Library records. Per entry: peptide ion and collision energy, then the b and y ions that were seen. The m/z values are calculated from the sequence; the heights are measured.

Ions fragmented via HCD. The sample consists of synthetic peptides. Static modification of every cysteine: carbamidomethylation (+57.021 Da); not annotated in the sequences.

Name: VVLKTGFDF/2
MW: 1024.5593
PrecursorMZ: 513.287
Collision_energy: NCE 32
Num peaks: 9
166.086 320 y1
199.144 410 b2
281.113 160 y2
586.251 140 y5
714.346 280 y6
745.461 40 b7
827.430 999 y7
860.488 120 b8
926.498 190 y8

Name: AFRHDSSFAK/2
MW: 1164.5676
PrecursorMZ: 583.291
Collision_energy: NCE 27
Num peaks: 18
147.113 629 y1
218.150 569 y2
357.670 70 b6²⁺
365.218 140 y3
375.214 130 b3
401.186 180 b7²⁺
452.250 100 y4
474.238 80 y8²⁺
474.720 509 b8²⁺
510.238 719 b9²⁺
512.273 80 b4
539.282 539 y5
627.300 689 b5
714.332 110 b6
791.368 170 y7
801.364 260 b7
948.432 509 b8
1019.469 999 b9

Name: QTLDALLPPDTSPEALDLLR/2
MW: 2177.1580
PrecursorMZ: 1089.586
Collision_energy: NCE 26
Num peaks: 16
343.198 10 b3
401.287 20 y3
458.225 20 b4
529.262 40 b5
642.346 170 b6
712.375 200 y13²⁺
755.430 280 b7
768.917 20 y14²⁺
852.483 10 b8
926.531 20 y8
1013.563 10 y9
1114.610 20 y10
1229.637 30 y11
1326.690 30 y12
1423.743 999 y13
1536.827 60 y14

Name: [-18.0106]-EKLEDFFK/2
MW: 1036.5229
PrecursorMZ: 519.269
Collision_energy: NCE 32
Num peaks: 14
147.113 500 y1
240.134 909 b2
294.181 430 y2
353.218 430 b3
399.705 20 y6²⁺
441.250 390 y3
463.753 50 y7²⁺
482.261 180 b4
556.277 509 y4
597.288 230 b5
685.319 719 y5
744.356 150 b6
798.403 999 y6
891.425 70 b7

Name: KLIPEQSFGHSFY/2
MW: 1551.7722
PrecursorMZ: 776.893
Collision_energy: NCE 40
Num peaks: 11
182.081 147 y1
242.186 617 b2
329.150 118 y2
355.270 999 b3
553.241 352 y4
610.262 176 y5
757.330 59 y6
844.362 88 y7
972.421 29 y8
1101.464 29 y9
1198.516 176 y10

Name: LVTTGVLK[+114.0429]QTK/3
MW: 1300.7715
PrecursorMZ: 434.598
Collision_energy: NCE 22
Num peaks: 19
147.113 50 y1
213.160 290 b2
248.160 60 y2
309.682 30 y4²⁺
314.207 20 b3
366.224 110 y5²⁺
376.219 70 y3
415.758 30 y6²⁺
444.269 120 y7²⁺
472.277 70 b5
494.793 150 y8²⁺
545.317 999 y9²⁺
571.345 50 b6
594.851 190 y10²⁺
618.357 240 y4
731.441 230 y5
830.509 30 y6
887.531 240 y7
988.579 30 y8